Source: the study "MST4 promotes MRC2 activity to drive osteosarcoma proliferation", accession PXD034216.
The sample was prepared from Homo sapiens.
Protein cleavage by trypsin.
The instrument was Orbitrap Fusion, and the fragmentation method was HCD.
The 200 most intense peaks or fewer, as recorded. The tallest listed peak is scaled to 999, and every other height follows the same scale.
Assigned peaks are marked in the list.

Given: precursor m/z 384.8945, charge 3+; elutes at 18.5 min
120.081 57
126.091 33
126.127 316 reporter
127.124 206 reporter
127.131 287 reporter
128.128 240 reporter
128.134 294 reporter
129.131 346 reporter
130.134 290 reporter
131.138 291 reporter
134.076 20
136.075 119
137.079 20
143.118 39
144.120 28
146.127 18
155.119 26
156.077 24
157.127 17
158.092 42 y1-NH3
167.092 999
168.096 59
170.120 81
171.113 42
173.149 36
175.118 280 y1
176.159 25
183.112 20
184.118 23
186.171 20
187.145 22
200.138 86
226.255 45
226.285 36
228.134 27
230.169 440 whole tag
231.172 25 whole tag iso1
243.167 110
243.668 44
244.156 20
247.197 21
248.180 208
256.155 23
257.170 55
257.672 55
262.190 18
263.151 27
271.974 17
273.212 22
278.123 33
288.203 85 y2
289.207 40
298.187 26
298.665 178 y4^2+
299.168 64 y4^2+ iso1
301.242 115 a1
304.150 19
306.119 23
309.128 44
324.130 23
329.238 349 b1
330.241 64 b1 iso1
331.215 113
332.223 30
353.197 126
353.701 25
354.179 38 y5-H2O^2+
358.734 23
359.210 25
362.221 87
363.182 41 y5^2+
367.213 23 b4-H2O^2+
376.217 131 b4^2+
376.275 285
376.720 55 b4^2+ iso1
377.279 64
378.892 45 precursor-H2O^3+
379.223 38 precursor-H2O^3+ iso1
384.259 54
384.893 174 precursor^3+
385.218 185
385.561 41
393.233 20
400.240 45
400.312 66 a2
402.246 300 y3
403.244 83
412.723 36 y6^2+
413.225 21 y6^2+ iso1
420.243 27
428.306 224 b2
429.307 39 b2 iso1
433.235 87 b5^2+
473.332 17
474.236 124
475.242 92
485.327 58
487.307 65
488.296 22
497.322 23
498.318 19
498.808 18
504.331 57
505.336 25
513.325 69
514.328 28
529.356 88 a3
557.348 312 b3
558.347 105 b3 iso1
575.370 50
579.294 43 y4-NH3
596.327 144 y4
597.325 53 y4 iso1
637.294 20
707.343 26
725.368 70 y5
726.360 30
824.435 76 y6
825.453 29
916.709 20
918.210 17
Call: [+229.1629]-VVEH[+57.0215]NIR
Certainty: 90%
Mods: a TMT 6/10/11-plex tag on the N-terminus and carbamidomethylation on H4
Elemental formula: C47[13C]4H86N15[15N]O14
Calculated monoisotopic mass: 1151.6614 Da
Precursor error: +0.2 ppm
Bond coverage: 6 of 6
Precursor neutral mass: 1151.662 Da